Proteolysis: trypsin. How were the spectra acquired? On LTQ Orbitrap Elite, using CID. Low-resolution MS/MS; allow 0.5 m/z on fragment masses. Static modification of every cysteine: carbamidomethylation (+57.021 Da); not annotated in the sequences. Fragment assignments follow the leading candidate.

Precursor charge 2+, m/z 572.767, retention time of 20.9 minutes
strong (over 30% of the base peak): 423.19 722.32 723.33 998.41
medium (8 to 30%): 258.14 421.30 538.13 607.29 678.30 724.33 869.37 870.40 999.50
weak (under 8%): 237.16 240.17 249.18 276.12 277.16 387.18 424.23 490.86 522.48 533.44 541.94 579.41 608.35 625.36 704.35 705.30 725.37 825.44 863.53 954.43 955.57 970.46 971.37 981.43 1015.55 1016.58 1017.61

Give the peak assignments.
b6 at 722.32, y3 at 423.19, b8 at 998.41, b6 iso1 at 723.33, b7 at 869.37, b8 iso1 at 999.50, b5 at 607.29, y4 at 538.13, b3 at 421.30, b7 iso1 at 870.40, y6 at 724.33, y2-H2O at 258.14, y3 iso1 at 424.23, a8 at 970.46, y2 at 276.12, y8++ at 522.48, b5 iso1 at 608.35, a2 at 237.16, b6-H2O at 704.35, y6 iso1 at 725.37, b8-NH3 at 981.43

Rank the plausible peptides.
TYRGEDFEK [0.99]